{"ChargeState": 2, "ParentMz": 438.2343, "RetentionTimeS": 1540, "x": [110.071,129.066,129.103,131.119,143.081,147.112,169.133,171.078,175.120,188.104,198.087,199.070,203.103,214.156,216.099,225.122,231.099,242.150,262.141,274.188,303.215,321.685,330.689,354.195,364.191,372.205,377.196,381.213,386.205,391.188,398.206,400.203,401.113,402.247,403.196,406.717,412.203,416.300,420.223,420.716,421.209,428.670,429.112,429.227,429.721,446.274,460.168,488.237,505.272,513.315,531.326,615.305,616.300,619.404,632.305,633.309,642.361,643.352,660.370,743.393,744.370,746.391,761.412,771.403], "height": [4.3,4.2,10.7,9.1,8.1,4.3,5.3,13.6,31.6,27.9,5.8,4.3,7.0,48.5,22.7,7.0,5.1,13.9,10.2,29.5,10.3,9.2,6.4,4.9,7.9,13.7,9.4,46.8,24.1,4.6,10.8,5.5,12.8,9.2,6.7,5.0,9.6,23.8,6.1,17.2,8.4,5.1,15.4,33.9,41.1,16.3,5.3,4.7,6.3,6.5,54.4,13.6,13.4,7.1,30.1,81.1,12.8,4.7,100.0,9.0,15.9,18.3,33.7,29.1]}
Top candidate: NTEDIKR [0.99]
Theoretical neutral mass: 874.4508 Da
Precursor error: +3.7 ppm
Matched intensity: 46%
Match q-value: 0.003
Protein match: ATP-citrate synthase (Acly, Q91V92)
Taxon: Mus musculus
Termini: one end was not made by the enzyme
Residues the ladder does not order: none
Ions assigned:
- y1, 175.120
- a2, 188.104
- b2-18, 198.087
- b2-17, 199.070
- internal-TE-28, 203.103
- b2, 216.099
- internal-TE, 231.099
- y2, 303.215
- y5-18^2+, 321.685
- y5^2+, 330.689
- y6-18^2+, 372.205
- y6^2+, 381.213
- y3, 416.300
- precursor-18^2+, 429.227
- precursor-17^2+, 429.721
- b4, 460.168
- y4-18, 513.315
- y4, 531.326
- y5-18, 642.361
- y5, 660.370
- y6, 761.412

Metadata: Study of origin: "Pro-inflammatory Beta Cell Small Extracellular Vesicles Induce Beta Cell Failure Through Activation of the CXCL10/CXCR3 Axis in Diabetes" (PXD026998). Material from Mus musculus was analysed. The sample: strain: MIN6; material: small extracellular vesicles from beta cells; treatment: pro-inflammatory cytokines. Enzyme: trypsin. Instrument = Orbitrap Fusion Lumos; fragmentation = HCD.